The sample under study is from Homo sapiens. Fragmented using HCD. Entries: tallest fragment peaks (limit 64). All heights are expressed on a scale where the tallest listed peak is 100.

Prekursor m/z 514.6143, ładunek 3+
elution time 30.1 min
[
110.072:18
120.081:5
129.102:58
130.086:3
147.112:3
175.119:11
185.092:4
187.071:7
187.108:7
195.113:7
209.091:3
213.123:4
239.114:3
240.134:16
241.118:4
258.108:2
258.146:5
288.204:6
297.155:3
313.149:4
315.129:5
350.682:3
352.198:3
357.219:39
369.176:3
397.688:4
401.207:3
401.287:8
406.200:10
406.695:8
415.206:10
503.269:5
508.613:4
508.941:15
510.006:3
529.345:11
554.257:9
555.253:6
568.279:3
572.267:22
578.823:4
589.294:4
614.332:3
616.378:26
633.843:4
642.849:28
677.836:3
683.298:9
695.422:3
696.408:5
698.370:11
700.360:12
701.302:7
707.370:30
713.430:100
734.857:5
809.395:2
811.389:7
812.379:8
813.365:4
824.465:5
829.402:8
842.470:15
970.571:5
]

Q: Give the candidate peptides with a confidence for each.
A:
1) KEGAGEKEPSQLLR [very strong]

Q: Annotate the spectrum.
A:
175.119  y1
288.204  y2
401.287  y3
529.345  y4
616.378  y5
713.430  y6
357.219  y6++
842.470  y7
970.571  y8
578.823  y10++
614.332  y11++
642.849  y12++
707.370  y13++
258.146  b2
572.267  b6
700.360  b7
350.682  b7++
829.402  b8
415.206  b8++
695.422  y6-H2O
696.408  y6-NH3
824.465  y7-H2O
633.843  y12-H2O++
698.370  y13-H2O++
240.134  b2-H2O
241.118  b2-NH3
297.155  b3-H2O
369.176  b4-NH3
185.092  b4-NH3++
554.257  b6-H2O
811.389  b8-H2O
812.379  b8-NH3
406.200  b8-H2O++
406.695  b8-NH3++
508.613  prec-H2O+++
508.941  prec-NH3+++
187.071  internal EG
258.108  internal EGA
313.149  internal PSQ
315.129  internal EGAG

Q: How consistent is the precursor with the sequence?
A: Since the calculated m/z is 514.6142, the error works out to +0.1 ppm.

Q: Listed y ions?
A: y1, y2, y3, y4, y5, y6, y7, y8, y10, y11, y12 and y13.

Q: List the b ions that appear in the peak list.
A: b2, b6, b7 and b8.

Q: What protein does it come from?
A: SH2 domain-containing protein 2A (SH2D2A, Q9NP31), residues 231 to 244.